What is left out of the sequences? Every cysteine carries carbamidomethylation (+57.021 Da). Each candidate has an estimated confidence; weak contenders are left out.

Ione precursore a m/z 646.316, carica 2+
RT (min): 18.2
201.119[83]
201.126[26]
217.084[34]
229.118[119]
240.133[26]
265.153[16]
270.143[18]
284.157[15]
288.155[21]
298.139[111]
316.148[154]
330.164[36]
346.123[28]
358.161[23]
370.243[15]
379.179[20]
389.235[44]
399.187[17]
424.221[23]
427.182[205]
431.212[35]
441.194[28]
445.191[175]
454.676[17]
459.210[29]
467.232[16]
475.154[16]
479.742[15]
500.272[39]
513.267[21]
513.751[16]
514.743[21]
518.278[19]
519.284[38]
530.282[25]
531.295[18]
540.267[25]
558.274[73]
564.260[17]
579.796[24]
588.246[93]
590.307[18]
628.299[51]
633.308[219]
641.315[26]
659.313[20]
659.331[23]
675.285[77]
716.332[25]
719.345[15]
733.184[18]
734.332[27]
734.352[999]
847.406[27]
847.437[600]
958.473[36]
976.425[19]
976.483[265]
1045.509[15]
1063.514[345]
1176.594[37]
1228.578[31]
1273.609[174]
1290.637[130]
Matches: {"DLSEITDEIEK": "99%"}
Calculated mass: 1290.6191 Da | Intensity explained: 76% | Bonds covered: 8 of 10 | Taxon: Saccharomyces cerevisiae | Measured neutral mass: 1290.617 Da | Residues the ladder does not order: I9-K11
Peaks accounted for:
201.126 → a2+
229.118 → b2+
288.155 → a3+
298.139 → b3-H2O+
316.148 → b3+
330.164 → int. LSE
346.123 → int. TDE
358.161 → int. DEI
389.235 → y3+
424.221 → y7++
427.182 → b4-H2O+
431.212 → int. SEIT
445.191 → b4+
479.742 → y8-H2O++
500.272 → y4-H2O+
518.278 → y4+
530.282 → a5+
540.267 → b5-H2O+
558.274 → b5+
579.796 → y10-H2O++
633.308 → y5+
641.315 → b6-H2O+
659.331 → b6+
716.332 → y6-H2O+
734.352 → y6+
847.437 → y7+
958.473 → y8-H2O+
976.483 → y8+
1045.509 → y9-H2O+
1063.514 → y9+
1176.594 → y10+

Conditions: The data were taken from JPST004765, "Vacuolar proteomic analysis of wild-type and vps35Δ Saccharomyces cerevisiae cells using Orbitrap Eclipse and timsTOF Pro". Taxonomy: Saccharomyces cerevisiae. Sample conditions: strain: BY4741; material: isolated vacuoles; genotype: wild type; time: stationary phase. The peptides come from proteins digested with trypsin.